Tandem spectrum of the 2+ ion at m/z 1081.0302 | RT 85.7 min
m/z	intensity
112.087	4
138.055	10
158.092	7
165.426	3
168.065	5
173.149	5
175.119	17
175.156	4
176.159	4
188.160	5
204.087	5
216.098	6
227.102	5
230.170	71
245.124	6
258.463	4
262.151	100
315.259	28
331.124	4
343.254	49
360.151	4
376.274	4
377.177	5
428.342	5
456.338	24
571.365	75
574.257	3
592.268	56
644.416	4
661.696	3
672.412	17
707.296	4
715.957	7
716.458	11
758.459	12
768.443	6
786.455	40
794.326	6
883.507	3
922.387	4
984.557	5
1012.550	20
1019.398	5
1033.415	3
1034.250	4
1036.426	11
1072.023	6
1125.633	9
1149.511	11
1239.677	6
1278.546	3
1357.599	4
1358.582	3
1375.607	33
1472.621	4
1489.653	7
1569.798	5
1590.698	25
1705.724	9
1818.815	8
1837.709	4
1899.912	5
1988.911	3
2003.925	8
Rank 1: (tmt)-LLDTNPEINQSDSQDSR
Reliability: near certain
Modified residues: a TMT 6/10/11-plex tag on the N-terminus
Chemical formula: C85[13C]4H146N25[15N]O36
Share of listed intensity explained: 89%
Bonds covered: 15 of 16
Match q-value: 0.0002
From protein: E3 ubiquitin-protein ligase TRIP12 (Trip12, G5E870)
Taxon: Mus musculus
Precursor neutral mass: 2160.046 Da
Labelled peaks:
- y(1), 175.12
- y(2), 262.15
- y(3), 377.18
- y(5), 592.27
- y(6), 707.30
- y(7), 794.33
- y(8), 922.39
- y(9), 1036.43
- y(10), 1149.51
- y(11), 1278.55
- y(12), 1375.61
- y(13), 1489.65
- y(14), 1590.70
- y(15), 1705.72
- y(16), 1818.82
- b(1), 343.25
- b(2), 456.34
- b(3), 571.37
- b(4), 672.41
- b(5), 786.46
- b(6), 883.51
- b(7), 1012.55
- b(8), 1125.63
- b(9), 1239.68
- b(12), 1569.80
- b(15), 1899.91
- y(1)-17, 158.09
- y(2)-17, 245.12
- y(3)-17, 360.15
- y(5)-18, 574.26
- y(9)-17, 1019.40
- y(12)-18, 1357.60
- y(12)-17, 1358.58
- y(13)-17, 1472.62
- b(5)-18, 768.44
- a(1), 315.26
- a(2), 428.34
- a(4), 644.42
- a(5), 758.46
- a(7), 984.56
- precursor-18^2, 1072.02
- internal TN, 216.10
- internal PE, 227.10
- internal DTN, 331.12
- R-17 immonium, 112.09
- cleaved tag, 230.17

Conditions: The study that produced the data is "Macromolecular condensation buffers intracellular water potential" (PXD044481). Organism(s): Mus musculus. Primary mouse lung fibroblasts were adapted for two weeks to different temperatures and medium osmolarities to study proteome and phosphoproteome adaptation to changes in water potential. Ten samples (five conditions in duplicate) were TMT-labelled, pooled and fractionated. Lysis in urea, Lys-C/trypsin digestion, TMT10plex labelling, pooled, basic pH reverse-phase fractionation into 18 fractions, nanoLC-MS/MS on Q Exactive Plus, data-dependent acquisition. Sample conditions: material: primary lung fibroblasts; tmt channels: control, hypoosmotic, hyperosmotic, low temperature, high temperature (duplicates) mixed in one run. Digestion: trypsin. Note that fragmentation was by HCD.